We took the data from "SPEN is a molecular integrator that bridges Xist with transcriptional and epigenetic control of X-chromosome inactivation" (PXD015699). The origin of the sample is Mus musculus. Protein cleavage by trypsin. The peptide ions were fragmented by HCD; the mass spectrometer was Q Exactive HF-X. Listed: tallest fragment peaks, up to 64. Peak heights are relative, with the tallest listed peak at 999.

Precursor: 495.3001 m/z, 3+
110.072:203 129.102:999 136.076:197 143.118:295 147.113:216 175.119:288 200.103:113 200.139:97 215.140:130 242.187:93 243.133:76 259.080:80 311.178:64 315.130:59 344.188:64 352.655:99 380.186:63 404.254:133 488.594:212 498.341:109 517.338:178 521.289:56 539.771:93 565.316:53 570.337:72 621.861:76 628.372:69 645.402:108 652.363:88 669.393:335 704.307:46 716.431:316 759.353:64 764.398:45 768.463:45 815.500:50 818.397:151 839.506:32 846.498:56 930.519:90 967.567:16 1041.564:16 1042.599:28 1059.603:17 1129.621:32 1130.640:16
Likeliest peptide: KILAQDVAQLKEK
Confidence: near certain, 99%
Modifications: none; Monoisotopic mass: 1482.8770 Da; Intensity explained: 53%; Backbone bonds with an ion: 9 of 12; Protein match: Chromosome-associated kinesin KIF4 (Kif4, P33174); Residues: 773-785; Protein's organism: Mus musculus; Measured neutral mass: 1482.878 Da
Ion assignments: 129.102 y1-H2O+, 147.113 y1+, 242.187 b2+, 315.130 internal-AQD, 404.254 y3+, 517.338 y4+, 521.289 y9-NH3++, 565.316 y10++, 621.861 y11++, 628.372 y5-NH3+, 645.402 y5+, 652.363 b6-NH3+, 669.393 b6+, 716.431 y6+, 768.463 b7+, 815.500 y7+, 839.506 b8+, 930.519 y8+, 967.567 b9+, 1041.564 y9-NH3+, 1129.621 y10+